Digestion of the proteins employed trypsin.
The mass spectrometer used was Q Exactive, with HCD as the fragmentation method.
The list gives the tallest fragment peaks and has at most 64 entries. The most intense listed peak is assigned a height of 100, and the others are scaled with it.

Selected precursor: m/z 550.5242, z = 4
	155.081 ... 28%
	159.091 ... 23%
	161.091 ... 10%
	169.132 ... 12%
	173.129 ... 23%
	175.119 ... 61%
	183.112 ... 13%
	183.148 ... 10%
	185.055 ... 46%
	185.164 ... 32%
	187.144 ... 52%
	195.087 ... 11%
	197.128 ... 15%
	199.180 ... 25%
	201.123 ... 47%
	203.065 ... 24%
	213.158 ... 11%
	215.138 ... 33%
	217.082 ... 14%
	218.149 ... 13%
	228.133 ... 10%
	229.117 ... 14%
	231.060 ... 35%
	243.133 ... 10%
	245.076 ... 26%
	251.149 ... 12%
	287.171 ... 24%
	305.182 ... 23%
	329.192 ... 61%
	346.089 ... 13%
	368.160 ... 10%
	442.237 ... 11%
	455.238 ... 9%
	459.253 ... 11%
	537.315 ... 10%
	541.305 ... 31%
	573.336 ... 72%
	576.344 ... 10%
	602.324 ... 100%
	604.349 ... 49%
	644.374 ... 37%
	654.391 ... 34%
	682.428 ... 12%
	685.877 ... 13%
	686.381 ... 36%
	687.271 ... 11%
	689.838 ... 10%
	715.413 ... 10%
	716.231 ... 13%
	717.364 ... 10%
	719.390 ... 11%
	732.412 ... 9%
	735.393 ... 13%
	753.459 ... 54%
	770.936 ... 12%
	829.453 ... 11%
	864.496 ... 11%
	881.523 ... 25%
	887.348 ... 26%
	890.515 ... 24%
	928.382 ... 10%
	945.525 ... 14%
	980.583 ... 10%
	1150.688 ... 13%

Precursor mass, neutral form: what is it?
With 1.00728 as the proton mass, (m/z − 1.00728) × 4 = 2198.068 Da.

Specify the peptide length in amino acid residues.
Residue count: 20.

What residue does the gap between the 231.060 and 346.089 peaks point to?
The gap is 115.029, which matches aspartate (D), residue mass 115.027.

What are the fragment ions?
201.123 = y_2-NH3+, 203.065 = a_2+, 218.149 = y_2+, 231.060 = b_2+, 287.171 = y_3-H2O+, 305.182 = y_3+, 346.089 = b_3+, 368.160 = int. YGF, 442.237 = y_4+, 455.238 = int. GFLH, 541.305 = y_5+, 604.349 = y_11++, 654.391 = y_6+, 685.877 = y_12++, 716.231 = b_7+, 753.459 = y_7+, 770.936 = y_14++, 890.515 = y_8+, 1150.688 = y_10+

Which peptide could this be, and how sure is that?
DDDESPGLYGFLHVIVHSAK [99%]

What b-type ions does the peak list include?
b2, b3 and b7.

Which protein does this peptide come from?
Active breakpoint cluster region-related protein (Abr, Q5SSL4), residues 495 to 514.

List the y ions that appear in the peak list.
y2, y3, y4, y5, y6, y7, y8, y10, y11, y12 and y14.

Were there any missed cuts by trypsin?
No missed sites.